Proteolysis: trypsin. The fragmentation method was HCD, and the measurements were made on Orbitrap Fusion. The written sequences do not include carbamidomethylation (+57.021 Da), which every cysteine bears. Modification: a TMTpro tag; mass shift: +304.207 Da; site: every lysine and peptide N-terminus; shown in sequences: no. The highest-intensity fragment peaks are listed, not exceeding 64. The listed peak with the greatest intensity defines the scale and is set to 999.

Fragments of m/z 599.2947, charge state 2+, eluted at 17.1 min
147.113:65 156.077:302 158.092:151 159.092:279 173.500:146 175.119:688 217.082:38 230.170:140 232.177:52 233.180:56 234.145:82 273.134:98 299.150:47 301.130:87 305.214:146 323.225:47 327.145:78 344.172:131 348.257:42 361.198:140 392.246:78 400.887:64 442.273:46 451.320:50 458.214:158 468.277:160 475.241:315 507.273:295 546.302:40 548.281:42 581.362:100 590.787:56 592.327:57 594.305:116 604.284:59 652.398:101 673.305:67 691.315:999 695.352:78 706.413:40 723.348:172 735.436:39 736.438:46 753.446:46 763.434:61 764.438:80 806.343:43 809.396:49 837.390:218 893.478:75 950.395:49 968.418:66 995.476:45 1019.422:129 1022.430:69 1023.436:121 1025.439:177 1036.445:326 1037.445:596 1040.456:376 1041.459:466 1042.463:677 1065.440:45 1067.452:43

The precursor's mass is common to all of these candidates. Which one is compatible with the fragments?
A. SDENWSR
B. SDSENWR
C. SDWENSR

Option B. Series b and y, matched ions: 5 for A, 11 for B and 5 for C.

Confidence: confident, 99%
Annotation: 158.092 [y1-NH3], 159.092 [immonium W], 175.119 [y1], 217.082 [internal SE], 273.134 [internal NW-CO], 301.130 [internal NW], 305.214 [cleaved tag], 344.172 [y2-NH3], 361.198 [y2], 392.246 [b1], 458.214 [y3-NH3], 475.241 [y3], 507.273 [b2], 590.787 [parent-NH3^2+], 594.305 [b3], 604.284 [y4], 673.305 [y5-H2O], 691.315 [y5], 695.352 [a4], 723.348 [b4], 806.343 [y6], 809.396 [a5], 837.390 [b5]